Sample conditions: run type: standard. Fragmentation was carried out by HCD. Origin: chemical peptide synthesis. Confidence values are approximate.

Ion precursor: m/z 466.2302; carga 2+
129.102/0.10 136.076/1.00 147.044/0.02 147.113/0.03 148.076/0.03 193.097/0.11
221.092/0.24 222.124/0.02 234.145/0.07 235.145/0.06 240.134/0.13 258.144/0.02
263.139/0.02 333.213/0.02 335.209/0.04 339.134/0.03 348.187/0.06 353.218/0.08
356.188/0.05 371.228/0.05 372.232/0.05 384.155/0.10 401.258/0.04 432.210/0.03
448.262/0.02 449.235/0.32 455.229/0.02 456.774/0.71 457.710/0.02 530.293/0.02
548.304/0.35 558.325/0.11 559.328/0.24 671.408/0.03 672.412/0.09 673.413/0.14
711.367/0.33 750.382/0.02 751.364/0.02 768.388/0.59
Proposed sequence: YGYVTNSK, probability 99%
Chemical formula: C42H62N10O14; Calculated mass: 930.4447 Da; Order not shown by the fragments: none
Ion assignments:
129.102: y1-H2O
136.076: imm Y
147.113: y1
193.097: a2
221.092: b2
234.145: y2
235.145: int. YV-CO
263.139: int. YV
348.187: y3
356.188: y6++
384.155: b3
432.210: y4-NH3
449.235: y4
530.293: y5-H2O
548.304: y5
711.367: y6
750.382: y7-H2O
751.364: y7-NH3
768.388: y7
Probably mixed in: EKLPQVSK (2+), giving b2 258.144, y3 333.213, b3 371.228, y5 558.325, y6 671.408